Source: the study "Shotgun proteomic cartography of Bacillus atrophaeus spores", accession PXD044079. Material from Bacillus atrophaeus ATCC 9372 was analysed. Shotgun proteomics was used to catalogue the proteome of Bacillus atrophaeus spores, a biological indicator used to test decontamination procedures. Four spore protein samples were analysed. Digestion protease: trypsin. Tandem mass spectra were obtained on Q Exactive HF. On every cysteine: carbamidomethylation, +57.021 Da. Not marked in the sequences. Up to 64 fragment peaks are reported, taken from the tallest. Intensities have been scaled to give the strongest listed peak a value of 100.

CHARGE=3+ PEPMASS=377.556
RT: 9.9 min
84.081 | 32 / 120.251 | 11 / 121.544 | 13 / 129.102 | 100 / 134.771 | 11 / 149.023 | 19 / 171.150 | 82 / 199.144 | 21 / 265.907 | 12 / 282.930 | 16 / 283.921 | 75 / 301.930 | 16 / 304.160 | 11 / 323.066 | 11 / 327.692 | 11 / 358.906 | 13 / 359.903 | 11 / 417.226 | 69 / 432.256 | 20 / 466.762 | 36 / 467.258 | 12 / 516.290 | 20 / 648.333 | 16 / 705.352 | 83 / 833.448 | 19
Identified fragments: [(304.160, "y2"), (432.256, "y3"), (648.333, "y5"), (705.352, "y6"), (833.448, "y7"), (417.226, "y7++"), (466.762, "y8++"), (516.290, "y9++"), (199.144, "b2"), (171.150, "a2"), (84.081, "Imm-K-NH3")]
Sequence: VVVKGTDKER
Conf.: very high
Modifications: none; Calculated mass: 1129.6455 Da; Cleavages seen: 7 of 9; Species: Bacillus atrophaeus; Order not shown by the fragments: T6-D7, E9-R10